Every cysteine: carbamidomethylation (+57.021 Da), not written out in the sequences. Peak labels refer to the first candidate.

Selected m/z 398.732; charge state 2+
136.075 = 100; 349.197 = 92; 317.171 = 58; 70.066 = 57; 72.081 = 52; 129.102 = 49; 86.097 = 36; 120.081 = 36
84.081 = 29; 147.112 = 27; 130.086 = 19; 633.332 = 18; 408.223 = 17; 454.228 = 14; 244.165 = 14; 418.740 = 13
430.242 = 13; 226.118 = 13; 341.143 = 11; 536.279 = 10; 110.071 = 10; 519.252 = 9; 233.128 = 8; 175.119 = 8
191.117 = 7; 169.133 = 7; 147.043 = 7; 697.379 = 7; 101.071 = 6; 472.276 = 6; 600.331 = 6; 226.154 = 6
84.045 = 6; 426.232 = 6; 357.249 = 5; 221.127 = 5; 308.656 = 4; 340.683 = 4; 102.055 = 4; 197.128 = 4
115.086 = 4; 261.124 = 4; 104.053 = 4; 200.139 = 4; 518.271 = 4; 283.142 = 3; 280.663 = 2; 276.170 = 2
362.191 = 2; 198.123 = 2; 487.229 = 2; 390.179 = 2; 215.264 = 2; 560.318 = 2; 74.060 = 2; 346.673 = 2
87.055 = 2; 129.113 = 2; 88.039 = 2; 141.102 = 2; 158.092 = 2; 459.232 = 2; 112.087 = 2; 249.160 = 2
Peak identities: y1 +K (147.112); y2 +P (244.165); y3 +L (357.249); y4 +D (472.276); y5 +Q (600.331); y6^2+ +P (349.197); b2 +VP (197.128); y1-18 (129.102); y1-17 (130.086); y2-18 (226.154); y6-17^2+ (340.683); a2 (169.133); internal PQ-28 (198.123); internal PQ (226.118); internal PQD (341.143); internal PQDL (454.228); Imm-P (70.066); Imm-V (72.081); Imm-Q-17 (84.045); Imm-K-17 (84.081); Imm-L/I (86.097); Imm-D (88.039); Imm-Q (101.071)
Top hit: VPQDLPK (prob. 99%)
Modified residues: none | Elemental formula: C36H61N9O11 | Theoretical neutral mass: 795.4491 Da | Intensity explained: 54% | From protein: Putative odorant binding protein 18 (OBP18, G8B1M3) | Protein's organism: Nasonia vitripennis

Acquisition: The sample analysed here came from Nasonia vitripennis. The peptides result from digestion with trypsin. The instrument in this experiment was Q Exactive HF.